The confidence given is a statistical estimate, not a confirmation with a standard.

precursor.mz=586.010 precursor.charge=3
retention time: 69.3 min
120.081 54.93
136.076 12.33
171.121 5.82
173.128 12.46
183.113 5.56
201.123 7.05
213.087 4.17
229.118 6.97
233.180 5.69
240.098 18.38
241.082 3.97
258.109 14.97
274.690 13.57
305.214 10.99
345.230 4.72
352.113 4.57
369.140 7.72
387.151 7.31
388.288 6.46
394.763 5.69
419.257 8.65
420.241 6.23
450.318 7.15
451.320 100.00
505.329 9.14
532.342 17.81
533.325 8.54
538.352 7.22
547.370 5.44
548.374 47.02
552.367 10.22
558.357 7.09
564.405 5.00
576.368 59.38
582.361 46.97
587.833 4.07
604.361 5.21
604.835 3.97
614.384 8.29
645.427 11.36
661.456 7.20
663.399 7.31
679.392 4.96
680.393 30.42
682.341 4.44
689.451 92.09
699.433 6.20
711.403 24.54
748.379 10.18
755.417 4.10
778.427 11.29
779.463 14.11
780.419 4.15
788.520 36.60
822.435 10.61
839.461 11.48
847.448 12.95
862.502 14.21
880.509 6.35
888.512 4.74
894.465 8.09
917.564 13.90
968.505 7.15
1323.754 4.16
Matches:
1) [TMTpro]-SLAIVEQEMK[TMTpro] (confidence 0.99)
Calculated mass: 1755.0098 Da | Matched intensity: 58% | Neutral mass: 1755.008 Da | Peptide ends: one end was not made by the enzyme | Residues whose order the peaks leave open: S1-L2
Identified fragments: int(VE-CO) (201.123); int(VE) (229.118); int(EQ-H2O) (240.098); int(EQ) (258.109); intact tag (305.214); int(EQE-H2O) (369.140); int(EQE) (387.151); y1 (451.320); b2 (505.329); a3 (548.374); b3-H2O (558.357); b3 (576.368); y2 (582.361); a4 (661.456); b4 (689.451); y3 (711.403); b5 (788.520); y4-NH3 (822.435); y4 (839.461); b6 (917.564); y5 (968.505)

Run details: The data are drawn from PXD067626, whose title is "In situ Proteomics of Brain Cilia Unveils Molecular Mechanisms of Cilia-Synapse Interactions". The biological source of the sample is Mus musculus. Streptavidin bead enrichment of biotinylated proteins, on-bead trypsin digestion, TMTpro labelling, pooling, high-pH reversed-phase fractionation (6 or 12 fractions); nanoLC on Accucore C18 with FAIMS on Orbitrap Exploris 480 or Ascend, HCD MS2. Recorded for this sample: extract: streptavidin-enriched biotinylated proteins; fraction: fraction 6. The proteins had been digested by trypsin. Spectra were acquired by HCD fragmentation.